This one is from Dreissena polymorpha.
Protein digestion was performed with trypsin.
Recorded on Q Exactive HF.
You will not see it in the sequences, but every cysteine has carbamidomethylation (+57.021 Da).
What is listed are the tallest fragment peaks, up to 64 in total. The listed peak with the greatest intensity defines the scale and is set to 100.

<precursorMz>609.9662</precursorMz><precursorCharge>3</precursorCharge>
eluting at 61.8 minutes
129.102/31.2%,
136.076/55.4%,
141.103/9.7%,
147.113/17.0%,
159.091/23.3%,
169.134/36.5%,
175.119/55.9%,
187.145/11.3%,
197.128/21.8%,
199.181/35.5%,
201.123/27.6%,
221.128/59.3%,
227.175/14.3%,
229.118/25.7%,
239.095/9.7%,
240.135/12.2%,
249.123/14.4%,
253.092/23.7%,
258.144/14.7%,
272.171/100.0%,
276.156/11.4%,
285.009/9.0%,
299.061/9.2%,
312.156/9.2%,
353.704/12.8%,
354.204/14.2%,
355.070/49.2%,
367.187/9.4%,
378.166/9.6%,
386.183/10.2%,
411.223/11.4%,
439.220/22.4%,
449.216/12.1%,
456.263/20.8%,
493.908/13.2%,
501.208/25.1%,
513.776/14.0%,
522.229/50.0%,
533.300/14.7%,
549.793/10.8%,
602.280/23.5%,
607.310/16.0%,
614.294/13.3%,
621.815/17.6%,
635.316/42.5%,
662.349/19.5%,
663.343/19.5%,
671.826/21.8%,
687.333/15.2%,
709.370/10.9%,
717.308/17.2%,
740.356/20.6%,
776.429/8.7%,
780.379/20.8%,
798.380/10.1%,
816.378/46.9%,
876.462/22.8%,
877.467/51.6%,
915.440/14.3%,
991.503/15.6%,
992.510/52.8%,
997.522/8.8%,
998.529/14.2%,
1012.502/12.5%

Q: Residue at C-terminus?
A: Lysine, symbol K.

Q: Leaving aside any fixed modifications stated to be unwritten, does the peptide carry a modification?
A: No, none.

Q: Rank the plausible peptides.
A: TFHDITTPVVDYYEK, 0.99

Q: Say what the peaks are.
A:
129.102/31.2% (y1-H2O),
136.076/55.4% (imm Y),
141.103/9.7% (?),
147.113/17.0% (y1),
159.091/23.3% (?),
169.134/36.5% (?),
175.119/55.9% (?),
187.145/11.3% (?),
197.128/21.8% (?),
199.181/35.5% (?),
201.123/27.6% (?),
221.128/59.3% (a2),
227.175/14.3% (?),
229.118/25.7% (?),
239.095/9.7% (?),
240.135/12.2% (?),
249.123/14.4% (b2),
253.092/23.7% (?),
258.144/14.7% (y2-H2O),
272.171/100.0% (?),
276.156/11.4% (y2),
285.009/9.0% (?),
299.061/9.2% (?),
312.156/9.2% (?),
353.704/12.8% (?),
354.204/14.2% (?),
355.070/49.2% (?),
367.187/9.4% (?),
378.166/9.6% (internal VDY),
386.183/10.2% (b3),
411.223/11.4% (internal PVVD),
439.220/22.4% (y3),
449.216/12.1% (y7-H2O²⁺),
456.263/20.8% (?),
493.908/13.2% (?),
501.208/25.1% (b4),
513.776/14.0% (?),
522.229/50.0% (?),
533.300/14.7% (?),
549.793/10.8% (?),
602.280/23.5% (y4),
607.310/16.0% (?),
614.294/13.3% (b5),
621.815/17.6% (?),
635.316/42.5% (?),
662.349/19.5% (?),
663.343/19.5% (?),
671.826/21.8% (?),
687.333/15.2% (?),
709.370/10.9% (?),
717.308/17.2% (y5),
740.356/20.6% (?),
776.429/8.7% (?),
780.379/20.8% (?),
798.380/10.1% (b7-H2O),
816.378/46.9% (b7),
876.462/22.8% (?),
877.467/51.6% (?),
915.440/14.3% (y7),
991.503/15.6% (?),
992.510/52.8% (?),
997.522/8.8% (?),
998.529/14.2% (?),
1012.502/12.5% (b9)

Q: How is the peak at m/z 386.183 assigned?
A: It is b3 at m/z 386.183: the first 3 residues (TFH), charge 1+.